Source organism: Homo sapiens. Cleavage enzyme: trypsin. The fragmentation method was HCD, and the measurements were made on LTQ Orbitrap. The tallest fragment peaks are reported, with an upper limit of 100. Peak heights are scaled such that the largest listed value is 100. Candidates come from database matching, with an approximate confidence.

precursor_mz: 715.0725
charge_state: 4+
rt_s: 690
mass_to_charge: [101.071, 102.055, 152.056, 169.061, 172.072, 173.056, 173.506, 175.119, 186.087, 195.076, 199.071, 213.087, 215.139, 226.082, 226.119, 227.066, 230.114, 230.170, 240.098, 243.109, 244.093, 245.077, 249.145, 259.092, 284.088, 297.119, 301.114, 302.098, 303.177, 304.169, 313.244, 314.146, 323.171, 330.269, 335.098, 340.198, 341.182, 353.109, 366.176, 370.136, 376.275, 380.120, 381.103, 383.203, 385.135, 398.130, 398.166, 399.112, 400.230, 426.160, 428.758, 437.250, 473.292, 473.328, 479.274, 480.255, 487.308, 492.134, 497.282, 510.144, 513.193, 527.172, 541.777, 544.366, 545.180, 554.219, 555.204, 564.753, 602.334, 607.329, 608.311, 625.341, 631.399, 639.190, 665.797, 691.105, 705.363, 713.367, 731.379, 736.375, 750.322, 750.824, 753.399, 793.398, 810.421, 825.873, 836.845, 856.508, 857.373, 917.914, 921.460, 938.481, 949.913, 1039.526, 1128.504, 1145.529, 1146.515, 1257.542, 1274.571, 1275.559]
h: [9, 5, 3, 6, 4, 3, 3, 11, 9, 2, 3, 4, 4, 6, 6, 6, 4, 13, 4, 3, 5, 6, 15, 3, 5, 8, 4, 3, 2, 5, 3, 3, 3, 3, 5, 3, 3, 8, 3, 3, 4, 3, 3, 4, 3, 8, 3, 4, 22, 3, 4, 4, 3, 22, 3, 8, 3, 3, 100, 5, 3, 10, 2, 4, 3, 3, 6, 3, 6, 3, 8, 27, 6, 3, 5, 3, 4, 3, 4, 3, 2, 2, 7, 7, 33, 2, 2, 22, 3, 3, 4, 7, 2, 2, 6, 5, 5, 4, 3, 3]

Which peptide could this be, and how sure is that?
- EDGNEEDK(tmt)ENQGDETQGQQPPQR, probability 99%

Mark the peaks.
101.07 is imm Q, 102.06 is a1+, 172.07 is int. GN, 173.06 is int. DG, 175.12 is y1+, 186.09 is int. QG, 226.08 is int. NE-H2O, 226.12 is int. QP, 227.07 is b2-H2O+, 230.11 is int. TQ, 230.17 is intact tag, 243.11 is int. NQ, 244.09 is int. NE, 245.08 is b2+, 249.15 is y4++, 259.09 is int. EE, 284.09 is b3-H2O+, 301.11 is int. GNE, 302.10 is b3+, 303.18 is y2+, 314.15 is int. QGQ, 323.17 is int. QPP, 383.20 is y3-NH3+, 398.13 is b4-H2O+, 399.11 is b4-NH3+, 400.23 is y3+, 473.29 is int. DK(tmt), 479.27 is y4-H2O+, 480.26 is y4-NH3+, 487.31 is int. K(tmt)E, 497.28 is y4+, 527.17 is b5-H2O+, 545.18 is b5+, 564.75 is b8-H2O++, 602.33 is int. EDK(tmt), 608.31 is y5-NH3+, 625.34 is y5+, 731.38 is int. EEDK(tmt), 736.38 is y6-NH3+, 750.32 is b11-H2O++, 750.82 is b11-NH3++, 753.40 is y6+, 793.40 is y7-NH3+, 810.42 is y7+, 836.85 is b13-NH3++, 921.46 is y8-NH3+, 938.48 is y8+, 1039.53 is y9+, 1128.50 is b8-H2O+, 1146.52 is b8+, 1257.54 is b9-H2O+, 1275.56 is b9+

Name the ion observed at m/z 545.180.
m/z 545.180 is b5+: the first 5 residues (EDGNE), charge 1+.